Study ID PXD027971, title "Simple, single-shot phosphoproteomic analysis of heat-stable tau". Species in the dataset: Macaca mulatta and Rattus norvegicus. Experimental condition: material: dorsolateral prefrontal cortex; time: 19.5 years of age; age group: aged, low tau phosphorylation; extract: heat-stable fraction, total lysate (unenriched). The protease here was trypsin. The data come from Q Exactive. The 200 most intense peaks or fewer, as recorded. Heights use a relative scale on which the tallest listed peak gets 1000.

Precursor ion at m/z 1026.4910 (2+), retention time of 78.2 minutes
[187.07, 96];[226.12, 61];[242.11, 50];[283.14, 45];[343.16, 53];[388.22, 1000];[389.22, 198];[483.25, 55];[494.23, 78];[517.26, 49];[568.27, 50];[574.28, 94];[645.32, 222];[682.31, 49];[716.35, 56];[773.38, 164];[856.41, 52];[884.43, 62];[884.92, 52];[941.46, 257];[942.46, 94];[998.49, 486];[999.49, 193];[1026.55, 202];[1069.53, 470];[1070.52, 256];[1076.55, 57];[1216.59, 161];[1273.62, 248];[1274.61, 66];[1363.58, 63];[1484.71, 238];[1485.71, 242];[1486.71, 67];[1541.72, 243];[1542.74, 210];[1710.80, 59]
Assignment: GEVGPAGPNGFAGPAGSAGQ[Deamidated]PGAK
ID confidence: 75%
Not ruled out: n/a
Precursor neutral mass: 2050.967 Da
Ion assignments:
998.49 y12
1069.53 y13
941.46 y11
1070.52 y13 M+1
1273.62 y15
1541.72 y18
1485.71 y17 M+1
1484.71 y17
1542.74 y18 M+1
999.49 y12 M+1
773.38 y9
1216.59 y14
187.07 b2
942.46 y11 M+1
494.23 internal PAGPNG
1486.71 y17 M+2
1274.61 y15 M+1
226.12 internal GPA
716.35 y8
343.16 b4
568.27 b7
283.14 internal GPAG